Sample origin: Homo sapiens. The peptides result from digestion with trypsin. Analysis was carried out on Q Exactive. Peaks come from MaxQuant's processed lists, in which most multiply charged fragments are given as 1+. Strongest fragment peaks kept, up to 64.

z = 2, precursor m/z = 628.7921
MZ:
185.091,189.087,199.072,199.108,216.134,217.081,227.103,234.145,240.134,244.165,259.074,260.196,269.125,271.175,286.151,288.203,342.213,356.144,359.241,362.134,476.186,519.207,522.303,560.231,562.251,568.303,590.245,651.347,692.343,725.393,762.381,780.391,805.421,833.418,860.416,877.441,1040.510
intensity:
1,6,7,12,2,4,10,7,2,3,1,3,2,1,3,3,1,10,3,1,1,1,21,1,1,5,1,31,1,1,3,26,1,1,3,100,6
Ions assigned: 288.203 -> y2, 359.241 -> y3, 522.303 -> y4, 651.347 -> y5, 780.391 -> y6, 877.441 -> y7, 1040.510 -> y8, 217.081 -> b2, 271.175 -> y2-NH3, 342.213 -> y3-NH3, 762.381 -> y6-H2O, 860.416 -> y7-NH3, 199.072 -> b2-H2O, 362.134 -> b3-H2O, 189.087 -> a2, 199.108 -> PE-CO internal, 227.103 -> PE internal, 356.144 -> PEE internal, 519.207 -> YPEE internal, 590.245 -> PEEYA internal
Plausible peptides:
  DTYPEEYALR [99%]
Modified residues: none; Elemental formula: C56H81N13O20; Theoretical neutral mass: 1255.5721 Da; Backbone bonds with an ion: 7 of 9; Protein: 6-phosphofructo-2-kinase/fructose-2,6-bisphosphatase 3 (PFKFB3, Q16875); Protein positions: 339-348